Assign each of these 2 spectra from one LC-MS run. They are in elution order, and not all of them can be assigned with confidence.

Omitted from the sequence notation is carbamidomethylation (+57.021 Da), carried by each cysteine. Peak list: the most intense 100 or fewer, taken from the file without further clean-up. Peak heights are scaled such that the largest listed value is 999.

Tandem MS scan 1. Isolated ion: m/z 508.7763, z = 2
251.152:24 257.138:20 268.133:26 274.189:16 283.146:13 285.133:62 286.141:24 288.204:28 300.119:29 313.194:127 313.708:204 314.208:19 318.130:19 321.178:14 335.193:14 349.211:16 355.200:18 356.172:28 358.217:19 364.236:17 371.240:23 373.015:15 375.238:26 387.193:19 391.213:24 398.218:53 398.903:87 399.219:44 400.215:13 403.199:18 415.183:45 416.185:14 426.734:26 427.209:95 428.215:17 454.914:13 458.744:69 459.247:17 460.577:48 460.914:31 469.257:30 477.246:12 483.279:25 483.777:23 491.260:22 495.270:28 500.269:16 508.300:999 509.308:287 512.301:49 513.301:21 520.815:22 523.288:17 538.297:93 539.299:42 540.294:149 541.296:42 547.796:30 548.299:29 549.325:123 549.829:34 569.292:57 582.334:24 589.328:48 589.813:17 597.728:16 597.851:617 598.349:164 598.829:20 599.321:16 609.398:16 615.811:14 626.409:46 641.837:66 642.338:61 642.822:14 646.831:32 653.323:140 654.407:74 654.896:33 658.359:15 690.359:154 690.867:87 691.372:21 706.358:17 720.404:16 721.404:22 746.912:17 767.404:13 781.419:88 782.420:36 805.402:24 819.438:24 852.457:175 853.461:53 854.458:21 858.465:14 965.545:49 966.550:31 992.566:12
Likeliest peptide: unassigned

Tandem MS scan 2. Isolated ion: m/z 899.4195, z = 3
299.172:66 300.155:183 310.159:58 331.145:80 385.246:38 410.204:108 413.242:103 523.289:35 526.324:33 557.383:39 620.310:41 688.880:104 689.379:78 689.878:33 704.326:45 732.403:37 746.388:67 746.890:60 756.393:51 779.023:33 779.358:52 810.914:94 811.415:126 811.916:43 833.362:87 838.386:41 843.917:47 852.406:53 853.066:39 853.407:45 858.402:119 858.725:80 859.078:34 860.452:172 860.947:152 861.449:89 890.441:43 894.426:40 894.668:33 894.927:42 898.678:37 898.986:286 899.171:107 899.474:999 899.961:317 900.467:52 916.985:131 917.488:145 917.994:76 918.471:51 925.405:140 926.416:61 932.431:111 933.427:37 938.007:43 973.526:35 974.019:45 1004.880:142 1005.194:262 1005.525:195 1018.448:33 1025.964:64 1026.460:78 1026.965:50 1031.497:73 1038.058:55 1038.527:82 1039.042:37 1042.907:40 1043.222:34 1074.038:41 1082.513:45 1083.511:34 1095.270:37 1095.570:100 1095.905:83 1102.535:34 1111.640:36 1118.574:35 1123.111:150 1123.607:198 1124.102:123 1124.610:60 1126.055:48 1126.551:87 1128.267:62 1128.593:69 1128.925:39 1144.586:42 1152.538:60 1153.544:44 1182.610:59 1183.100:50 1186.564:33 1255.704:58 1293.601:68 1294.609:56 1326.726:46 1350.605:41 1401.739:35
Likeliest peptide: unidentified

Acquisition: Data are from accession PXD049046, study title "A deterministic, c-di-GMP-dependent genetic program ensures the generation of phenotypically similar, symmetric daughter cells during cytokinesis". Sample organism: Myxococcus xanthus. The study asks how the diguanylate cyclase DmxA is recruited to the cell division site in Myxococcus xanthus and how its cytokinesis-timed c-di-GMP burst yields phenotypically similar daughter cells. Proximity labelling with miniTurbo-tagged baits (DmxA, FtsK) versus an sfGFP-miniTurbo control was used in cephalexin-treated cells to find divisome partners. Recorded for this sample: material: cells; treatment: biotin 100 µM and cephalexin 35 µg/ml; time: 4 h; medium: 1% CTT liquid medium; extract: streptavidin enrichment of biotinylated proteins, on-bead tryptic digest. Enzyme used for proteolysis: trypsin. The instrument was Orbitrap Exploris 480, and the fragmentation method was HCD.